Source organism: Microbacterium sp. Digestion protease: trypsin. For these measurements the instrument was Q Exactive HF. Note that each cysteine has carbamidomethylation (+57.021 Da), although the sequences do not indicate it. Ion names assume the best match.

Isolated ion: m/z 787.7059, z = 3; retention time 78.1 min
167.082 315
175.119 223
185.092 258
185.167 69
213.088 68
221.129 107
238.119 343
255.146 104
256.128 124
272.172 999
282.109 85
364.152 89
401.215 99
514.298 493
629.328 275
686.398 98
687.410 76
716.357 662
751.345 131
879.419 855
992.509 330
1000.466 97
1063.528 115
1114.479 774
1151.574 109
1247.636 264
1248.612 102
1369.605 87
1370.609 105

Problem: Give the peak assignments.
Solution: y1 +R (175.12) | y2 +P (272.17) | y3 +E (401.22) | y4 +I (514.30) | y5 +D (629.33) | y6 +S (716.36) | y7 +Y (879.42) | y8 +L (992.51) | y9 +A (1063.53) | y11 +PS (1247.64) | b6 (751.35) | b9 +FTD (1114.48) | b12 +PSA (1369.61) | y2-NH3 (255.15) | int. PS-H2O (167.08) | int. PS (185.09) | int. DP (213.09) | int. PSA-H2O (238.12) | int. PSA (256.13) | int. FTD (364.15) | b12 13C (1370.61)

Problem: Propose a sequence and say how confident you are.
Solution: SRDQYTFTDPSALYSDIEPR
Confidence in the match: 99%